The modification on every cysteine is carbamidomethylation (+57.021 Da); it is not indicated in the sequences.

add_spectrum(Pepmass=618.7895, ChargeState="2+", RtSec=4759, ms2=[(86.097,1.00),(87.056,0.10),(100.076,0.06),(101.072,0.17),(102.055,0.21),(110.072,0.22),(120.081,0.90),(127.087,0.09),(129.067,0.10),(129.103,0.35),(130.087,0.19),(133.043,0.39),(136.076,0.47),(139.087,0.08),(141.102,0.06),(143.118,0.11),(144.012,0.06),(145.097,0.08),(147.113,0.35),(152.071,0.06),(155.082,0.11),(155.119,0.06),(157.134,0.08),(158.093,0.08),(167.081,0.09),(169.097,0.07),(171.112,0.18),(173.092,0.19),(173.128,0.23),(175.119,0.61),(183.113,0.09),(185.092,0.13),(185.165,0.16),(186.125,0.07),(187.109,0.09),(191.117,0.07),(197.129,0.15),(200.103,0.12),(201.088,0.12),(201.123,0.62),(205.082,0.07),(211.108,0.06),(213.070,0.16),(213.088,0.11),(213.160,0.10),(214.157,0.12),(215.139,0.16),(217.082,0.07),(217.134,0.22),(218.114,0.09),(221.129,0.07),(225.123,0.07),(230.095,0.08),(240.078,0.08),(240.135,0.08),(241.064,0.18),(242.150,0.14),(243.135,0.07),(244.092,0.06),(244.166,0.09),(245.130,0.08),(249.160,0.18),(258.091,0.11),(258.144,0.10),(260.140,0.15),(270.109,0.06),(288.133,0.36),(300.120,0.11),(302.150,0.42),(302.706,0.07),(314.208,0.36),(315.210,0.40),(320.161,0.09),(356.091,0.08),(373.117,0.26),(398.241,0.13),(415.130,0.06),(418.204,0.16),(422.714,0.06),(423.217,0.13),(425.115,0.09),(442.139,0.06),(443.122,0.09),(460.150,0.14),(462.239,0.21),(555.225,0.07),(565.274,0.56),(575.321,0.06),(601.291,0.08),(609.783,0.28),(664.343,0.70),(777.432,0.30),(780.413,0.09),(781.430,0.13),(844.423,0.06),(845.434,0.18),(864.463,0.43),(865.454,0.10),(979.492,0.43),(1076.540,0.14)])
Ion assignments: y1 = 175.119, y3 = 418.204, y4 = 565.274, y5 = 664.343, y6 = 777.432, y7 = 864.463, y8 = 979.492, y9 = 1076.540, b2 = 258.091, b3 = 373.117, b4 = 460.150, y1-NH3 = 158.093, b2-H2O = 240.078, b4-H2O = 442.139, b5-H2O = 555.225, a1 = 133.043, a2 = 230.095, precursor-H2O++ = 609.783, internal PDS = 300.120, Imm-L/I = 86.097, Imm-N = 87.056, Imm-E = 102.055, Imm-F = 120.081
Match: CPDSLVFNER
Match probability: 99%
Error: +3.2 ppm
Share of listed intensity explained: 40%
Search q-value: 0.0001
Source protein: Chitin-binding domain protein cbd-1 (cbd-1, O45599)
Location: 128-137
Order not shown by the fragments: N8-E9
Further peaks fit a co-eluting peptide: ATFAPGDLPAM(+15.99)K, charge 2, m/z 617.81; its peaks: y1 = 147.113, b2 = 173.092, b3 = 320.161, y4 = 462.239, y5 = 575.321, y8 = 844.423

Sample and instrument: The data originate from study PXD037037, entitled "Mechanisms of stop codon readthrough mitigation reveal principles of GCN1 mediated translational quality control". Organisms in this study: Caenorhabditis elegans and Homo sapiens. The digest was prepared with trypsin. These are HCD spectra acquired on Q Exactive HF.